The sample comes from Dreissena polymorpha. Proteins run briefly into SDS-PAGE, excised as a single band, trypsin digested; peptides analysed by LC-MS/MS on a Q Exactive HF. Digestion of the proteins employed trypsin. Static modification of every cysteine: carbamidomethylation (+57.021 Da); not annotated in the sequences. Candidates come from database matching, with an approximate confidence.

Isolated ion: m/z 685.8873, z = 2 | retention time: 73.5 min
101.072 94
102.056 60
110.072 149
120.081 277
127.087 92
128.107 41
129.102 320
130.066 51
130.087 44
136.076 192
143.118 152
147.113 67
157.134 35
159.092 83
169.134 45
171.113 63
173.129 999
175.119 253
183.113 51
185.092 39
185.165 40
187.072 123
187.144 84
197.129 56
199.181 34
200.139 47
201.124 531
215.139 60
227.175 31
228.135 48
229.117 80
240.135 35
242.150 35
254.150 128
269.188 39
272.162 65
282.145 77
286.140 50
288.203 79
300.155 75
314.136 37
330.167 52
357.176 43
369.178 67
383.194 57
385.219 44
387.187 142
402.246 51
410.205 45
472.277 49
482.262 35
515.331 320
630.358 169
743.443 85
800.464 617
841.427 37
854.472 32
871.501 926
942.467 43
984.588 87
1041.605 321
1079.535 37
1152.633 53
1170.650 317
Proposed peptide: TVEGIAGLDINIR, probability 0.99
Molecular formula: C59H103N17O20
Matched intensity: 72%
Backbone bonds with an ion: 11 of 12
Observed mass: 1369.760 Da
Fragment matches: 102.056 Imm-E, 143.118 int. GI-CO, 171.113 int. GI, 173.129 a2, 175.119 y1, 183.113 b2-H2O, 187.072 int. EG, 200.139 int. IN-CO, 201.124 b2, 228.135 int. IN, 229.117 int. VE, 242.150 int. GIA, 282.145 int. EGI-H2O, 286.140 int. VEG, 288.203 y2, 300.155 int. EGI, 330.167 b3, 357.176 int. AGLD, 369.178 b4-H2O, 385.219 y3-NH3, 387.187 b4, 402.246 y3, 482.262 b5-H2O, 515.331 y4, 630.358 y5, 743.443 y6, 800.464 y7, 854.472 y8-NH3, 871.501 y8, 984.588 y9, 1041.605 y10, 1152.633 y11-H2O, 1170.650 y11